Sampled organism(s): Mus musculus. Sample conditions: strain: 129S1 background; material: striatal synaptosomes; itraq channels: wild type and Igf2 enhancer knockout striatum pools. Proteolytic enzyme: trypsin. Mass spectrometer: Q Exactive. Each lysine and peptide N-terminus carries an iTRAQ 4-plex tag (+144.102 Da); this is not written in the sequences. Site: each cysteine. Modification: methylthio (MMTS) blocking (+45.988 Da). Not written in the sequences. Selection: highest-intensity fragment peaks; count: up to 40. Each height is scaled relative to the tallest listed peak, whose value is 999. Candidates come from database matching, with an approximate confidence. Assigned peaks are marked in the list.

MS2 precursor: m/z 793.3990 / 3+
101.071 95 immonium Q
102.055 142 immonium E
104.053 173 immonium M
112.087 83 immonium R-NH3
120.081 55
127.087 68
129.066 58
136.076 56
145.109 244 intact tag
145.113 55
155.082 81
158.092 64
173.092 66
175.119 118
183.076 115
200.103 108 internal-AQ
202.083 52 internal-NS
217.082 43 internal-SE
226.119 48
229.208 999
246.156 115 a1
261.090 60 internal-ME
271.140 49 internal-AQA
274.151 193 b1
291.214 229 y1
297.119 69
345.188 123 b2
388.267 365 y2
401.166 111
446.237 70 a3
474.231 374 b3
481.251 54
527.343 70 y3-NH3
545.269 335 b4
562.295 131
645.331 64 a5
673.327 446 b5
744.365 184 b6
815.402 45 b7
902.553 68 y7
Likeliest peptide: EAEAQAAMEANSEGSLTRPK (firm, 99%)
Mods: only the fixed ones
Protein: Complexin-1 (Cplx1, P63040)
Protein positions: 79-98
Order not shown by the fragments: M8-E13, G14-R18